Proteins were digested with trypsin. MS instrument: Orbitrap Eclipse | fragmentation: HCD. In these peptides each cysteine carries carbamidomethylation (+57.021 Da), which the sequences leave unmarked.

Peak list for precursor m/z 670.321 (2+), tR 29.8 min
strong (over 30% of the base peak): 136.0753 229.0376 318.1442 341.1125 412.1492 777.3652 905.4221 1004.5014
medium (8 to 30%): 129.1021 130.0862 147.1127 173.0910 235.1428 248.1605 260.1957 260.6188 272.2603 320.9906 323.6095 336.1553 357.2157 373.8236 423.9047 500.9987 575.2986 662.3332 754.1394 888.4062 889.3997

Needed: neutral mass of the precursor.
Subtract 1.00728 from the m/z and multiply the result by 2: 1338.627 Da.

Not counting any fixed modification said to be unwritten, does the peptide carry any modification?
No reportable modification.

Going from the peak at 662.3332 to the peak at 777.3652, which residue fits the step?
Gap 115.0320: aspartate (D), residue mass 115.0269.

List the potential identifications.
ATYVQDSPTETK
Match probability: 0.99

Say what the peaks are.
147.1127 is y1, 248.1605 is y2, 575.2986 is y5, 662.3332 is y6, 777.3652 is y7, 905.4221 is y8, 1004.5014 is y9, 173.0910 is b2, 336.1553 is b3, 129.1021 is y1-H2O, 130.0862 is y1-NH3, 888.4062 is y8-NH3, 318.1442 is b3-H2O, 136.0753 is Imm-Y

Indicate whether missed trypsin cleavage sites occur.
There are none.